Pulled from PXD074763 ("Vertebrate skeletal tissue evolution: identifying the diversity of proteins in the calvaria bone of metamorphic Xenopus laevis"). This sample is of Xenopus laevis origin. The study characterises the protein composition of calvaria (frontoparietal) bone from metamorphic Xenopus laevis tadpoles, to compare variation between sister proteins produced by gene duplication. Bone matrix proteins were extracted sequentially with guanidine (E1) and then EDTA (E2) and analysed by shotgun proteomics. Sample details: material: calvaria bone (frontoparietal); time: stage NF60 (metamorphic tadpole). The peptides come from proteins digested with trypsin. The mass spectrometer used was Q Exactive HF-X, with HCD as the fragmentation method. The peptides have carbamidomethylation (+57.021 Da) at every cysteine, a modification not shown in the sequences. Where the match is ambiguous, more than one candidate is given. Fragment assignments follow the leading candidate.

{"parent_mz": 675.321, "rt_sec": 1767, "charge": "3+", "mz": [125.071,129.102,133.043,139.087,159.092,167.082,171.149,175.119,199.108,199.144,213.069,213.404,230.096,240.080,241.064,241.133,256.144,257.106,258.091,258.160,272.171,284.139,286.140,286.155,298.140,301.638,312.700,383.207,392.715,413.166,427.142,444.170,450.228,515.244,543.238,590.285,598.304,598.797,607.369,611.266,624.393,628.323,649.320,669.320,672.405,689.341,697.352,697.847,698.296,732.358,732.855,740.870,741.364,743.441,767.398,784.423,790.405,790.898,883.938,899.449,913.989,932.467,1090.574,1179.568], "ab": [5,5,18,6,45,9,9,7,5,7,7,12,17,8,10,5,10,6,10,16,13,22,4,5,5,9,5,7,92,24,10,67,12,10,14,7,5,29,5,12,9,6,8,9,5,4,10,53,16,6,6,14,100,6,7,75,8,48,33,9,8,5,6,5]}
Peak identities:
ion	m/z
y(1)	175.12
y(2)	272.17
y(5)	624.39
y(5)(2+)	312.70
y(6)	784.42
y(6)(2+)	392.72
y(7)	899.45
y(7)(2+)	450.23
y(10)(2+)	598.80
y(11)(2+)	649.32
y(12)(2+)	697.85
y(13)(2+)	741.36
y(14)(2+)	790.90
y(15)(2+)	883.94
y(16)(2+)	932.47
b(2)	258.09
b(3)	444.17
b(4)	543.24
y(5)-17	607.37
y(6)-17	767.40
y(10)-17	1179.57
y(10)-17(2+)	590.29
y(13)-18(2+)	732.36
y(13)-17(2+)	732.86
b(2)-18	240.08
a(1)	133.04
a(2)	230.10
a(4)	515.24
parent-18(3+)	669.32
internal-PT	199.11
internal-PW-28	256.14
internal-WV-28	258.16
internal-PW	284.14
internal-SPT	286.14
internal-WV	286.16
internal-PAE	298.14
internal-PWV	383.21
internal-PAEN(+0.98)	413.17
internal-PTPAEN(+0.98)	611.27
imm. W	159.09
Proposed peptide: CPWVSPTPAEN(+0.98)CPVRPR
Conf.: 99%
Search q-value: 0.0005